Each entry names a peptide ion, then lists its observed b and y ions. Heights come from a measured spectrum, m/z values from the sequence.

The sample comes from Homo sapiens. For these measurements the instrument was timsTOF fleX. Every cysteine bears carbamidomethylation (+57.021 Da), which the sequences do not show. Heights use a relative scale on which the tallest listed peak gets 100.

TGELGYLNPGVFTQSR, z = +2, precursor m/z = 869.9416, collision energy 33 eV
* 1451.76 -- 15 y13
* 1118.60 -- 38 y10
* 1101.56 -- 21 b11
* 1005.51 -- 42 y9
* 1002.49 -- 25 b10
* 945.47 -- 39 b9
* 891.47 -- 31 y8
* 848.41 -- 100 b8
* 794.42 -- 42 y7
* 734.37 -- 47 b7
* 638.33 -- 49 y5
* 621.29 -- 53 b6
* 491.26 -- 51 y4
* 458.22 -- 28 b5
* 401.20 -- 69 b4
* 288.12 -- 41 b3
* 262.15 -- 13 y2

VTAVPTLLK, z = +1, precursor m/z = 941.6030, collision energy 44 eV
* 795.50 -- 44 b8
* 741.49 -- 10 y7
* 682.41 -- 58 b7
* 670.45 -- 72 y6
* 571.38 -- 85 y5
* 569.33 -- 100 b6
* 371.23 -- 81 b4

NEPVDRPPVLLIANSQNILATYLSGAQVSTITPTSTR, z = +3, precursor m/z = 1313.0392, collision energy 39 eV
* 1681.88 -- 10 y16
* 1518.81 -- 49 y15
* 1210.15 -- 49 b22++
* 876.48 -- 46 y8
* 775.43 -- 100 y7
* 662.35 -- 64 y6
* 561.30 -- 59 y5

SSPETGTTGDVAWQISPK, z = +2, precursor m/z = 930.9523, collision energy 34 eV
* 1359.69 -- 49 y13
* 1302.67 -- 52 y12
* 1201.62 -- 26 y11
* 1103.49 -- 47 b12
* 1100.57 -- 45 y10
* 1032.45 -- 78 b11
* 928.53 -- 55 y8
* 829.46 -- 82 y7
* 758.42 -- 10 y6
* 660.28 -- 72 b7
* 572.34 -- 72 y5
* 559.24 -- 19 b6
* 502.21 -- 15 b5
* 331.20 -- 100 y3

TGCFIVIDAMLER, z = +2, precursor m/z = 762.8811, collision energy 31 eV
* 1206.66 -- 11 y10
* 1059.59 -- 17 y9
* 977.48 -- 22 b9
* 946.50 -- 11 y8
* 906.44 -- 19 b8
* 847.43 -- 29 y7
* 791.41 -- 29 b7
* 734.35 -- 18 y6
* 678.33 -- 26 b6
* 619.32 -- 38 y5
* 579.26 -- 100 b5
* 548.29 -- 27 y4
* 466.18 -- 26 b4
* 319.11 -- 27 b3